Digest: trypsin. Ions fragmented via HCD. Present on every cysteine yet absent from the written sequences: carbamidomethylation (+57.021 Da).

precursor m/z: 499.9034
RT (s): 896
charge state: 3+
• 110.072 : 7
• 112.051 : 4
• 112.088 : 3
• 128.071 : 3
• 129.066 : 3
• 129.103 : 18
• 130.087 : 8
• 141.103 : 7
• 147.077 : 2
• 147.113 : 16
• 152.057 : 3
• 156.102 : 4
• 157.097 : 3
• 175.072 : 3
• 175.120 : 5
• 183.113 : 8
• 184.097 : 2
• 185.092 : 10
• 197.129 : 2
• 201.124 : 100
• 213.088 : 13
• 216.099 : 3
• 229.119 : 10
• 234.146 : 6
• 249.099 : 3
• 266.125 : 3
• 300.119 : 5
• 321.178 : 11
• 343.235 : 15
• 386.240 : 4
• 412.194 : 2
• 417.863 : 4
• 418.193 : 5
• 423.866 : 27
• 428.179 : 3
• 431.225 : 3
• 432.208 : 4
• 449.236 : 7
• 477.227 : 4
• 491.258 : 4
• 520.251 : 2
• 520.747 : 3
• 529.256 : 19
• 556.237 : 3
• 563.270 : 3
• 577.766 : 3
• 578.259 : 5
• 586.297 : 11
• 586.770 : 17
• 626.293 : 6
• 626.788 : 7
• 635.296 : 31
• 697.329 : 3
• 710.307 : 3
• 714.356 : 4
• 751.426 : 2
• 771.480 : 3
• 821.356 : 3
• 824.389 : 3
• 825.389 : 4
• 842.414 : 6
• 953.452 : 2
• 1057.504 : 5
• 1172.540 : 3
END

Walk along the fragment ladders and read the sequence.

Neutral mass 1496.688 Da (precursor m/z 499.9034, 3+).

Stepping through the y ions from the C-terminus, beginning from water plus a proton (19.018):
y1 147.113: +128.095 = K
y2 234.146: +87.033 = S
y3 321.178: +87.032 = S
y4 449.236: +128.058 = Q
y5 586.297: +137.061 = H
y6 714.356: +128.059 = Q
y7 842.414: +128.058 = Q
y9 1057.504: +215.090 = tentatively N + T, or Q + S, order unknown
y10 1172.540: +115.036 = D
Mass difference, last y ion to MH+: 325.16 = an open gap

Result: {325.16}D{215.090}QQHQSSK, incomplete where a mass is shown.

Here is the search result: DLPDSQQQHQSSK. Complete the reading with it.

The gap of 325.16 is DLP, calculated 325.164.
The gap of 215.090 is SQ, calculated 215.091.
Its calculated mass is 1496.686 Da, and the precursor gives 1496.688.

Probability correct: 99%
Fragment ions:
110.072,immonium H
129.103,y1-H2O
130.087,y1-NH3
147.077,int(SS-CO)
147.113,y1
175.072,int(SS)
185.092,int(PD-CO)
201.124,a2
213.088,int(PD)
216.099,int(SQ)
229.119,b2
234.146,y2
266.125,int(QH)
300.119,int(PDS)
321.178,y3
423.866,y11^3
428.179,int(PDSQ)
431.225,y4-H2O
432.208,y4-NH3
449.236,y4
477.227,y8-NH3^2
520.251,y9-H2O^2
520.747,y9-NH3^2
529.256,y9^2
556.237,int(PDSQQ)
577.766,y10-H2O^2
578.259,y10-NH3^2
586.297,y5
586.770,y10^2
626.293,y11-H2O^2
626.788,y11-NH3^2
635.296,y11^2
697.329,y6-NH3
714.356,y6
825.389,y7-NH3
842.414,y7
953.452,y8-NH3
1057.504,y9
1172.540,y10